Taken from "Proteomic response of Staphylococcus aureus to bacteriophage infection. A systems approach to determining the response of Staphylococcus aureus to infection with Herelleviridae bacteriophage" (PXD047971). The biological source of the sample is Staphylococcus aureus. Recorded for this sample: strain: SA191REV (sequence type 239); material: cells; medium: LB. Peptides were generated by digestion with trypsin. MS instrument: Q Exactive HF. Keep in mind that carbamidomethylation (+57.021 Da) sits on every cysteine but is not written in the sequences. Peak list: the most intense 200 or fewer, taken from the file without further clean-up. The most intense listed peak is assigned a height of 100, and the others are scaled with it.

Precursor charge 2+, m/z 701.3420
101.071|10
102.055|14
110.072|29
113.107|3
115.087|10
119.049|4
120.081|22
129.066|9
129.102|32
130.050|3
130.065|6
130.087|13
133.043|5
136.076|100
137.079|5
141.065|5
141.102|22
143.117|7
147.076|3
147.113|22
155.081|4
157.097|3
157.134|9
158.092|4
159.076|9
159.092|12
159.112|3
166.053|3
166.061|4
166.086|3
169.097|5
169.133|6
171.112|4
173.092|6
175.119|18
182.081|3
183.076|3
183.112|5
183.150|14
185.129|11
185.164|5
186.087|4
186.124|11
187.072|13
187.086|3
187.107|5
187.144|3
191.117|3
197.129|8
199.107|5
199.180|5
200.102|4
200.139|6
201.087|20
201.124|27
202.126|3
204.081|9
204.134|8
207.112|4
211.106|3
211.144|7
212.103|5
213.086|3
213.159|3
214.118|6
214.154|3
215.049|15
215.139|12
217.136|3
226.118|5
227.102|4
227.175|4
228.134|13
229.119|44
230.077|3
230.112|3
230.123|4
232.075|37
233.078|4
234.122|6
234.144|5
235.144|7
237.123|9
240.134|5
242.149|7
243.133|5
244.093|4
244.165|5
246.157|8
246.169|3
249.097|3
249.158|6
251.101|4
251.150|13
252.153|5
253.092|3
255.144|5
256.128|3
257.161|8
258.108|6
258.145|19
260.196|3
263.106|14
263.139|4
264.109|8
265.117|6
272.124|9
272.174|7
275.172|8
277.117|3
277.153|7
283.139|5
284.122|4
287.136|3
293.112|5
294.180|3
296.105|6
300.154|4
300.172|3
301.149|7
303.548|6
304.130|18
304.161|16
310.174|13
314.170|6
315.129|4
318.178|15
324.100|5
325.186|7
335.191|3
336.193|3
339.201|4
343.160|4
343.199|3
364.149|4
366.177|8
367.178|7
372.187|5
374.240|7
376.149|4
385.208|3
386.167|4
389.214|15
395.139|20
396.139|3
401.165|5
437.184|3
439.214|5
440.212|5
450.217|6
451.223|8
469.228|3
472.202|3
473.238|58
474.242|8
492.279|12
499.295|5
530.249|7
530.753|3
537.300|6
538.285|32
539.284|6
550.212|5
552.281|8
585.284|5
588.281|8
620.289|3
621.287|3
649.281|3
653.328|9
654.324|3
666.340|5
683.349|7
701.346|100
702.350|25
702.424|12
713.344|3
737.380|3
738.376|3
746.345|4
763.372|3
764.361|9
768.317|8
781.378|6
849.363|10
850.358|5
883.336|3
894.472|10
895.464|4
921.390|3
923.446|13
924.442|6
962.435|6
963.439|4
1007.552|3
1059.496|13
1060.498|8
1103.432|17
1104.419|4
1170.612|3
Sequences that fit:
#1 ACYLLQTYANGK - 99%
Modifications: only the fixed ones
Chemical formula: C62H96N16O19S
Theoretical neutral mass: 1400.6758 Da
Precursor error: -4.6 ppm
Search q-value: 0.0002
Precursor neutral mass: 1400.669 Da
Labelled peaks: imm. Q (101.071) | y1-H2O (129.102) | y1-NH3 (130.087) | imm. C(cam) (133.043) | imm. Y (136.076) | imm. Y M+1 (137.079) | y1 (147.113) | y2-H2O (186.124) | y2-NH3 (187.107) | a2 (204.081) | y2 (204.134) | b2 (232.075) | b2 M+1 (233.078) | y3-NH3 (301.149) | y3 (318.178) | int LQT-H2O (325.186) | int LQT (343.199) | y4-NH3 (372.187) | y4 (389.214) | b3 (395.139) | b3 M+1 (396.139) | int CYL (437.184) | y5 (552.281) | y6 (653.328) | prec++ (701.346) | y7-H2O (763.372) | y7-NH3 (764.361) | y7 (781.378) | y8 (894.472) | y9 (1007.552) | y10 (1170.612)